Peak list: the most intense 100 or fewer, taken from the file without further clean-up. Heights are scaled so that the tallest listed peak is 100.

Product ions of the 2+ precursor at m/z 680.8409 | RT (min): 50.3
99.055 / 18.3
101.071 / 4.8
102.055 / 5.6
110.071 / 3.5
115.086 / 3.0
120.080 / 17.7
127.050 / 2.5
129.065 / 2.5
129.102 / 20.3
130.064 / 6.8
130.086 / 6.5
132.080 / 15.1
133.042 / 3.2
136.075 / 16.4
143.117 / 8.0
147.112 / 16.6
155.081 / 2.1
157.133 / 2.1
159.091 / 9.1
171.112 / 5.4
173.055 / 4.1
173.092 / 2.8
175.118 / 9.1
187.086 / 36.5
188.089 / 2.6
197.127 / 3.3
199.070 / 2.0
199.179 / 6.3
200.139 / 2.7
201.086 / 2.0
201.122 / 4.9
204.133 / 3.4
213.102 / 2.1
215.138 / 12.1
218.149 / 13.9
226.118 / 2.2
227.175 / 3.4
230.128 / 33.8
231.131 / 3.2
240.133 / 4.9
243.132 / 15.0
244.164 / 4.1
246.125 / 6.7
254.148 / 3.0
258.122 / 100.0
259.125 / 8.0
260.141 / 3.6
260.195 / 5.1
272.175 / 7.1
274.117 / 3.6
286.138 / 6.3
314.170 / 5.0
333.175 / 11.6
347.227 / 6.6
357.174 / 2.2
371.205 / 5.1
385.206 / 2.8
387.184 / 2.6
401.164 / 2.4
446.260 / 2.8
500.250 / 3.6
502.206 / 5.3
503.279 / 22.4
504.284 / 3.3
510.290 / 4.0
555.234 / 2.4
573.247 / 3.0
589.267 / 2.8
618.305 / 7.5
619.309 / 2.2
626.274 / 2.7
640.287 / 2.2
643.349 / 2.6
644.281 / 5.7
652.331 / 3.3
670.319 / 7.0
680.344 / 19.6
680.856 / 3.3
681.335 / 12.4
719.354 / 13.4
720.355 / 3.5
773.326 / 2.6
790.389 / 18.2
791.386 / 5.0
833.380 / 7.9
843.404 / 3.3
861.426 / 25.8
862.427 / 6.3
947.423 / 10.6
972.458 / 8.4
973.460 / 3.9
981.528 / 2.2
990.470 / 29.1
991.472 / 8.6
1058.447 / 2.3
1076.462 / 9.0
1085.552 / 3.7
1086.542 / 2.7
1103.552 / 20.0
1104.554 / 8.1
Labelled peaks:
  147.112 y1 +K
  218.149 y2 +A
  333.175 y3 +D
  446.260 y4 +L
  503.279 y5 +G
  618.305 y6 +D
  719.354 y7 +T
  790.389 y8 +A
  861.426 y9 +A
  990.470 y10 +E
  1103.552 y11 +I
  258.122 b2 +AW
  371.205 b3 +I
  500.250 b4 +E
  129.102 y1-H2O
  130.086 y1-NH3
  200.139 y2-H2O
  201.122 y2-NH3
  387.184 y8-NH3++
  972.458 y10-H2O
  230.128 a2
  143.117 GL-CO internal
  155.081 AT-H2O internal
  171.112 GL internal
  173.055 DG internal
  173.092 AT internal
  201.086 EA internal
  215.138 IE-CO internal
  243.132 IE internal
  286.138 DGL internal
  314.170 IEA internal
  357.174 GLDA internal
  385.206 IEAA internal
  401.164 DGLD internal
  102.055 immonium E
  159.091 immonium W
  231.131 a2 M+1
  259.125 b2 M+1
  504.284 y5 M+1
  619.309 y6 M+1
  720.355 y7 M+1
  791.386 y8 M+1
  862.427 y9 M+1
  973.460 y10-H2O M+1
  991.472 y10 M+1
  1104.554 y11 M+1
ID: AWIEAATDGLDAK
Reliability: very high, 99%
Error: +0.1 ppm
Bonds covered: 11 of 12
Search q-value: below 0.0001
From protein: Alanine--tRNA ligase (PHATRDRAFT_47999, B7G5M3)
Protein positions: 915-927
Observed mass: 1359.667 Da
Residues whose order the peaks leave open: A1-W2

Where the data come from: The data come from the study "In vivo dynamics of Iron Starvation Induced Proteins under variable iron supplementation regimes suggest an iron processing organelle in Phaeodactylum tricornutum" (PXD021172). The sample was prepared from Phaeodactylum tricornutum. The study follows the in vivo localisation of fluorescently tagged iron starvation induced proteins in the diatom Phaeodactylum tricornutum under different iron sources and iron status. A global proteomic analysis compared iron-deficient cells with iron-deficient cells exposed to the siderophore-analogue gallium-desferrichrome (Ga(III)-DFCH) to identify cellular responses to siderophores. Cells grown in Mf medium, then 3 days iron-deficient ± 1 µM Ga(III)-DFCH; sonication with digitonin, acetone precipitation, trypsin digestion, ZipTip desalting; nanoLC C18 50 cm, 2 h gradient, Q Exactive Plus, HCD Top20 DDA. The sample: material: cells. For digestion, trypsin was used. Instrument used: Q Exactive Plus.